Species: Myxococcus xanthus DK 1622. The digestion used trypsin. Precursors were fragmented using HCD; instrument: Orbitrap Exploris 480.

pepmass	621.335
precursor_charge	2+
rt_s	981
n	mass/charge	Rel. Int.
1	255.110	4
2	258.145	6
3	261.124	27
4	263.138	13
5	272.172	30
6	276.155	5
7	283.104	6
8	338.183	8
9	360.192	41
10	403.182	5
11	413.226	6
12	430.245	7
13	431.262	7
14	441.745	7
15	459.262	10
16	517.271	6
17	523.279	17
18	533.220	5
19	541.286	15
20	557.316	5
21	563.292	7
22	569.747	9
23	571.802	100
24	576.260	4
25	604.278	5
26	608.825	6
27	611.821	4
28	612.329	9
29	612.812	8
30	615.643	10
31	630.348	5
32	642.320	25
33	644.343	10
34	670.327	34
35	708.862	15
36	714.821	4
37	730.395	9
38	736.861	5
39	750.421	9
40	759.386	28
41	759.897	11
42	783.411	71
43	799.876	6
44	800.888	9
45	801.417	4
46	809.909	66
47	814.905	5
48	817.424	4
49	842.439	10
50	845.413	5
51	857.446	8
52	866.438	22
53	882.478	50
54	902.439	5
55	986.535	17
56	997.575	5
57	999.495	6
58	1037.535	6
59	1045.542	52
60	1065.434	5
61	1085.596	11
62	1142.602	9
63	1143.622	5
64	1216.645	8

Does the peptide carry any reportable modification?
No reportable modification.

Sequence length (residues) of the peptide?
Length: 10 residues.

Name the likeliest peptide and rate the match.
VPYVIEQTHR, firm

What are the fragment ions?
{"571.802": "y9^2", "783.411": "y6", "1045.542": "y8", "882.478": "y7", "360.192": "b3", "670.327": "y5", "261.124": "internal PY", "523.279": "y8^2", "541.286": "y4", "263.138": "internal YV", "459.262": "b4", "612.329": "p-H2O^2", "1142.602": "y9", "563.292": "y9-NH3^2", "441.745": "y7^2", "413.226": "y3"}